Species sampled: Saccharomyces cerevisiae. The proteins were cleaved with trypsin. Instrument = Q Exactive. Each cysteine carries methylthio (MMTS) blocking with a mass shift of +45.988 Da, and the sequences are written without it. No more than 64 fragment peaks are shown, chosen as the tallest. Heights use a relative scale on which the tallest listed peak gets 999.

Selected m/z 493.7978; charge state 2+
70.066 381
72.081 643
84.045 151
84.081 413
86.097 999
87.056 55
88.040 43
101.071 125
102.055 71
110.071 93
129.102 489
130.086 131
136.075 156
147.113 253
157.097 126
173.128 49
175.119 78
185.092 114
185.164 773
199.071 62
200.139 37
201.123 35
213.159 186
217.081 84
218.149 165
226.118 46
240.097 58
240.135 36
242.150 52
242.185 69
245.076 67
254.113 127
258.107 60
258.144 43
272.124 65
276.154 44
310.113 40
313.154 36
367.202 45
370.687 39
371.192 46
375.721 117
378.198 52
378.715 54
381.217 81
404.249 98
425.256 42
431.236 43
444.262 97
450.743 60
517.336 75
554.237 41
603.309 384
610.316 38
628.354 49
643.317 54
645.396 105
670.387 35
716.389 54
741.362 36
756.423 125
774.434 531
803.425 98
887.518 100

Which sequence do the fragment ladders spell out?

The precursor's neutral mass is 985.581 Da, given m/z 493.7978 and charge 2+.

Reading from the C-terminal end, the y series starts at water plus a proton (19.018):
y1 147.113: +128.095 = K
y2 276.154: +129.041 = E
y3 404.249: +128.095 = K
y4 517.336: +113.087 = L/I
y5 645.396: +128.060 = Q
y6 774.434: +129.038 = E
y7 887.518: +113.084 = L/I
What is left from the last y ion to MH+: 99.07 = V

The peptide assignment is VIEQLKEK, for which the calculated mass is 985.581 Da. Telling L from I takes more than these masses.

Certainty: very strong
What each peak is:
m/z 147.113: y1
m/z 276.154: y2
m/z 404.249: y3
m/z 517.336: y4
m/z 645.396: y5
m/z 774.434: y6
m/z 887.518: y7
m/z 444.262: y7++
m/z 213.159: b2
m/z 129.102: y1-H2O
m/z 130.086: y1-NH3
m/z 258.144: y2-H2O
m/z 756.423: y6-H2O
m/z 378.715: y6-H2O++
m/z 185.164: a2
m/z 240.097: int. EQ-H2O
m/z 242.150: int. QL
m/z 242.185: int. LK
m/z 258.107: int. EQ
m/z 371.192: int. IEQ
m/z 72.081: immonium V
m/z 84.045: immonium E-H2O
m/z 84.081: immonium K-NH3
m/z 86.097: immonium L/I
m/z 101.071: immonium Q
m/z 102.055: immonium E